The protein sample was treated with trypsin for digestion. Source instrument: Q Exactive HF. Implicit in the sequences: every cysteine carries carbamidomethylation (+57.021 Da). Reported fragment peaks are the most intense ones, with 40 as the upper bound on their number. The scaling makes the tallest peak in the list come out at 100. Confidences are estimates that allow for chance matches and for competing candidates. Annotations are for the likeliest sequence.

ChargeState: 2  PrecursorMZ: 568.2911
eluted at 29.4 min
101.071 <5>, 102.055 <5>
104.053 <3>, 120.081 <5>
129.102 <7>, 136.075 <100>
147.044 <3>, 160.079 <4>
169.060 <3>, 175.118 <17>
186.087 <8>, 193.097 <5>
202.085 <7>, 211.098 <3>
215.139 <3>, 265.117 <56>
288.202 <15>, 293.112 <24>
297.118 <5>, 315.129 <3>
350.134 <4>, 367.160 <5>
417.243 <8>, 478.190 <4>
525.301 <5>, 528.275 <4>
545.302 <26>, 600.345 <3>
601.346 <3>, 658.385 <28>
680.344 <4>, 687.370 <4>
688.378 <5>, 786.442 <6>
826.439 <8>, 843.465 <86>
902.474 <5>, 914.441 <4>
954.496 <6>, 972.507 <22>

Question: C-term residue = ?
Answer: Arginine, R.

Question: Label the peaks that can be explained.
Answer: 101.071 [immonium Q], 102.055 [immonium E], 136.075 [immonium Y], 175.118 [y1], 186.087 [int. GQ], 265.117 [a2], 288.202 [y2], 293.112 [b2], 297.118 [int. EGQ-H2O], 315.129 [int. EGQ], 350.134 [b3], 417.243 [y3], 478.190 [b4], 528.275 [y4-NH3], 545.302 [y4], 658.385 [y5], 786.442 [y6], 826.439 [y7-NH3], 843.465 [y7], 954.496 [y8-H2O], 972.507 [y8]

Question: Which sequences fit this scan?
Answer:
  YEGQIQELR, probability 99%

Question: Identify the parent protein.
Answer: GRIP and coiled-coil domain-containing protein 2-like (LOC116301995, A0A6P8IJG5, Actinia tenebrosa), residues 2651 to 2659.